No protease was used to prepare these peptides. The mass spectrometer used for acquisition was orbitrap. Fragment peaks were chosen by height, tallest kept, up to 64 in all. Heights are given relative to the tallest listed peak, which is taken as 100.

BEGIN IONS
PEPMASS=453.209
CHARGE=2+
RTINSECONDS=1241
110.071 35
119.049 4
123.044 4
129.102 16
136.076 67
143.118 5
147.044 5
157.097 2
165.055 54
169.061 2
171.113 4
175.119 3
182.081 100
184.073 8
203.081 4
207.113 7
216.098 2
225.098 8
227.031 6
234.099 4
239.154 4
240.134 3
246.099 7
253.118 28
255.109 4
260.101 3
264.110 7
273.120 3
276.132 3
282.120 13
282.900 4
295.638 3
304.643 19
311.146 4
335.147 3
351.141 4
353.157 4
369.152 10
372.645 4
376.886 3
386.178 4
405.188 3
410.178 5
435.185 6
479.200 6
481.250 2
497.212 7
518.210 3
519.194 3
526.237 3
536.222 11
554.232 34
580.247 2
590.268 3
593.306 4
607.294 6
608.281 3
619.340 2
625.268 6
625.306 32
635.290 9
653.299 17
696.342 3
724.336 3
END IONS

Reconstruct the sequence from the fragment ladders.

The neutral mass of the precursor (m/z 453.209, 2+) is 904.403 Da.

b ions read from the N-terminal end; the starting point is a proton (1.007):
b ion 282.120: +281.113 = a gap (residues unknown)
b ion 369.152: +87.032 = S
b ion 497.212: +128.060 = Q
b ion 554.232: +57.020 = G
b ion 653.299: +99.067 = V
b ion 724.336: +71.037 = A
End of the b ladder to MH+ - H2O: 163.06 = Y

Sequence with mass gaps: [281.113]SQGVAY.

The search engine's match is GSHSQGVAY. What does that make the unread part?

281.113 = GSH (calculated 281.112)
The peptide's calculated mass is 904.404 Da.

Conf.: 99%
Annotated peaks: H immonium (110.071); internal GV-CO (129.102); Y immonium (136.076); internal VA-CO (143.118); internal GV (157.097); internal VA (171.113); y1 (182.081); internal SQ (216.098); internal SH (225.098); y2 (253.118); internal SQG-H2O (255.109); b3-H2O (264.110); internal SQG (273.120); b3 (282.120); internal HSQ-H2O (335.147); b4-H2O (351.141); internal HSQ (353.157); b4 (369.152); internal HSQG (410.178); b5-H2O (479.200); b5 (497.212); a6 (526.237); b6-H2O (536.222); b6 (554.232); a7 (625.306); b7-H2O (635.290); b7 (653.299); a8 (696.342); b8 (724.336)